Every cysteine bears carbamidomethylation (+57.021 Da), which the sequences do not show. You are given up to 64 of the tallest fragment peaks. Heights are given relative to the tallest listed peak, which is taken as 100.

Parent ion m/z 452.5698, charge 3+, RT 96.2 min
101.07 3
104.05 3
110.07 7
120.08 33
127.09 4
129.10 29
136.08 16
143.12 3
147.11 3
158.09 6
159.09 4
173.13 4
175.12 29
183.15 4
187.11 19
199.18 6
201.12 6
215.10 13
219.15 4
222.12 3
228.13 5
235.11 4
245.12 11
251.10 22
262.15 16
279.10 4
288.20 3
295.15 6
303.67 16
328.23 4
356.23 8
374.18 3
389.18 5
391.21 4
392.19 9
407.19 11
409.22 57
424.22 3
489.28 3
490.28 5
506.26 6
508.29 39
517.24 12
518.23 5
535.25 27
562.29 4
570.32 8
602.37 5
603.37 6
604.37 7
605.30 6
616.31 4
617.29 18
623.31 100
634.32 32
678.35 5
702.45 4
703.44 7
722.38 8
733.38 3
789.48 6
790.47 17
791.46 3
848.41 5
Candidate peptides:
1. DYKQVVDVFSR (almost certain)
Mods: none | Formula: C61H94N16O19 | Monoisotopic mass: 1354.6881 Da | Error: -0.4 ppm | Matched intensity: 74% | Bond coverage: 9 of 10 | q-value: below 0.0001 | From protein: N-acetyltransferase 8 (Nat8, Q9JIY7) | Location: 13-23 | Organism: Mus musculus | Observed mass: 1354.688 Da
Ions assigned: 623.31 y5 | 409.22 y3 | 508.29 y4 | 120.08 imm(F) | 634.32 b5 | 175.12 y1 | 535.25 b4 | 251.10 a2 | 187.11 int(VD-CO) | 617.29 b5-NH3 | 262.15 y2 | 136.08 imm(Y) | 215.10 int(VD) | 517.24 b4-H2O | 245.12 y2-NH3 | 407.19 b3 | 392.19 y3-NH3 | 722.38 y6 | 356.23 int(KQV) | 158.09 y1-NH3 | 605.30 y5-H2O | 518.23 b4-NH3 | 848.41 b7 | 228.13 int(QV) | 678.35 prec^2 | 389.18 b3-H2O | 391.21 y3-H2O | 616.31 b5-H2O | 279.10 b2 | 235.11 int(FS) | 733.38 b6 | 101.07 imm(Q)

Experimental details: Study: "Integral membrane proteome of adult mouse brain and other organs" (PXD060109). The sample was sourced from Mus musculus. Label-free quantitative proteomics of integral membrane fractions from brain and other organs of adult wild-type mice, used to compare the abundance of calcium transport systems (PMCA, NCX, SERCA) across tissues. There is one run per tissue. Experimental condition: genotype: wild type; material: kidney; extract: integral membrane fraction (carbonate-extracted); time: adult. The proteins underwent trypsin digestion.